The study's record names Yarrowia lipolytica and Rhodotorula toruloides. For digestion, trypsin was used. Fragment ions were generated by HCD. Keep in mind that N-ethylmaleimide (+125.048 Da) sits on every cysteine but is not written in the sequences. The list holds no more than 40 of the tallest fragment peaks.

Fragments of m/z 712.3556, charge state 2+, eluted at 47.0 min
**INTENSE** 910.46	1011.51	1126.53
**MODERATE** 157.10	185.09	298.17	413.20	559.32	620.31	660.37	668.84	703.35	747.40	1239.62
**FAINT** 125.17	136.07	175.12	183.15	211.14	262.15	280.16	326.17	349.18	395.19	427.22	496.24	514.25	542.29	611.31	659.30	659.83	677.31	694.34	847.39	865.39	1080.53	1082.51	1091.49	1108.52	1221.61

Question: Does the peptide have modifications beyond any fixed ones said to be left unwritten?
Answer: No modification to report.

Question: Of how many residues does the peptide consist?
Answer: Residues: 13.

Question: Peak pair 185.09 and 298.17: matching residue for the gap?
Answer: The gap amounts to 113.08; the matching residue is leucine or isoleucine (L/I) at residue mass 113.08.

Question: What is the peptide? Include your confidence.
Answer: SPIDTYSTPLSSR
P(correct): 0.99

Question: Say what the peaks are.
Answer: [(136.07, "imm(Y)"), (157.10, "a2"), (175.12, "y1"), (183.15, "int. PI-CO"), (185.09, "b2"), (211.14, "int. PI"), (262.15, "y2"), (280.16, "b3-H2O"), (298.17, "b3"), (326.17, "int. PID"), (349.18, "y3"), (395.19, "b4-H2O"), (413.20, "b4"), (427.22, "int. PIDT"), (496.24, "b5-H2O"), (514.25, "b5"), (542.29, "y5-NH3"), (559.32, "y5"), (611.31, "y11-H2O 2+"), (620.31, "y11 2+"), (659.30, "b6-H2O"), (659.83, "y12-H2O 2+"), (660.37, "y6"), (668.84, "y12 2+"), (677.31, "b6"), (703.35, "parent-H2O 2+"), (747.40, "y7"), (847.39, "b8-H2O"), (865.39, "b8"), (910.46, "y8"), (1011.51, "y9"), (1108.52, "y10-H2O"), (1126.53, "y10"), (1221.61, "y11-H2O"), (1239.62, "y11")]

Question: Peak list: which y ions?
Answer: y1, y2, y3, y5, y6, y7, y8, y9, y10, y11 and y12.

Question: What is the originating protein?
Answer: Adenylosuccinate lyase (RHTO0S_03e01728g, A0A061AKE8, Rhodotorula toruloides), residues 2 to 14 (shared; other genes: 1).